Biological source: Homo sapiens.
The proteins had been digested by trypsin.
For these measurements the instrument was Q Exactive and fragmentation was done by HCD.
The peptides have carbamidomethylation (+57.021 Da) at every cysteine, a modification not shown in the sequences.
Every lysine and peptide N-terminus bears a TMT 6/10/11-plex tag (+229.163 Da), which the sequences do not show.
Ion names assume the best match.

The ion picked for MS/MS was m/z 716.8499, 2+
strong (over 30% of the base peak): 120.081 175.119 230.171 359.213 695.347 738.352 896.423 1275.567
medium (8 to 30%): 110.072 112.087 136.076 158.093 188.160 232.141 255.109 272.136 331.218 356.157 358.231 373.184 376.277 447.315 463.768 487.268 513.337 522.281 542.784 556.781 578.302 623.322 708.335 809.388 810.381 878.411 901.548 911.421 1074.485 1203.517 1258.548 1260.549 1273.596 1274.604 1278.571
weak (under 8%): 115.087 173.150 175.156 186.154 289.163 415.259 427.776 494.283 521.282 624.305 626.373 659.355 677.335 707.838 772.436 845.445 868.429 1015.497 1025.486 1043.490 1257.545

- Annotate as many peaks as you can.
  175.119 = y1, 289.163 = y2, 624.305 = y5, 695.347 = y6, 810.381 = y7, 911.421 = y8, 1074.485 = y9, 359.213 = b1, 522.281 = b2, 623.322 = b3, 738.352 = b4, 809.388 = b5, 896.423 = b6, 1043.490 = b7, 158.093 = y1-NH3, 272.136 = y2-NH3, 373.184 = y3-NH3, 677.335 = y6-H2O, 878.411 = b6-H2O, 1025.486 = b7-H2O, 331.218 = a1, 494.283 = a2, 868.429 = a6, 1015.497 = a7, 707.838 = precursor-H2O++, 708.335 = precursor-NH3++, 112.087 = Imm-R-NH3, 120.081 = Imm-F, 136.076 = Imm-Y, 230.171 = tag ion

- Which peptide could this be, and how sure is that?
  EYTDASFTNR 0.99

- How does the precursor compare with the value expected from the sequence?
  The expected m/z is 716.8489, making the error +1.3 ppm.

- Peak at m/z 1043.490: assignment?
  m/z 1043.490 is assigned as b7, that is, the first 7 residues (EYTDASF), charge 1+.

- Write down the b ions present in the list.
  b1, b2, b3, b4, b5, b6 and b7.